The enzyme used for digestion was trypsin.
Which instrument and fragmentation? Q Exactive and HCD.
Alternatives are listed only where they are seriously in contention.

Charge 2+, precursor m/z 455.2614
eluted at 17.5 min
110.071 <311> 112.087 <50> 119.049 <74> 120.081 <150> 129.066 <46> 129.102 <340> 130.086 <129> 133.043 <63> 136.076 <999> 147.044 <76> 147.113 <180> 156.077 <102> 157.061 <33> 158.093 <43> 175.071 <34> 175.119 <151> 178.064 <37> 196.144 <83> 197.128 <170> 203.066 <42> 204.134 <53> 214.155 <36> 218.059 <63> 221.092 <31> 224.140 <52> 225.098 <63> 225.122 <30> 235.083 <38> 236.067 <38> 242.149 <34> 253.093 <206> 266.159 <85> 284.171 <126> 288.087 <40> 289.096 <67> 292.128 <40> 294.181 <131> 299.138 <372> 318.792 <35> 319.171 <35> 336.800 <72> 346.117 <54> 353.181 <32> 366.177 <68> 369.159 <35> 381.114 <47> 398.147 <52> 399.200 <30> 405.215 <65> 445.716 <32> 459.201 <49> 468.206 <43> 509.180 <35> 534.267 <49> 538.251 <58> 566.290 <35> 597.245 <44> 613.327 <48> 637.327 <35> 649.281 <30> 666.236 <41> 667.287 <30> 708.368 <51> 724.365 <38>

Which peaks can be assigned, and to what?
y1 +K = 147.113; y2 +G = 204.134; b2 +DH = 253.093; b3 +L = 366.177; y1-H2O = 129.102; y1-NH3 = 130.086; b2-H2O = 235.083; a2 = 225.098; immonium H = 110.071

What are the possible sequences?
  DHLIGAVGK, highly likely, 95%

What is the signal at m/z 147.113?
The peak at m/z 147.113 is y1: the last residue (K), charge 1+.

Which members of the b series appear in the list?
b2 and b3.

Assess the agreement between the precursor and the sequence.
The theoretical m/z is 455.2613, which gives an error of +0.3 ppm.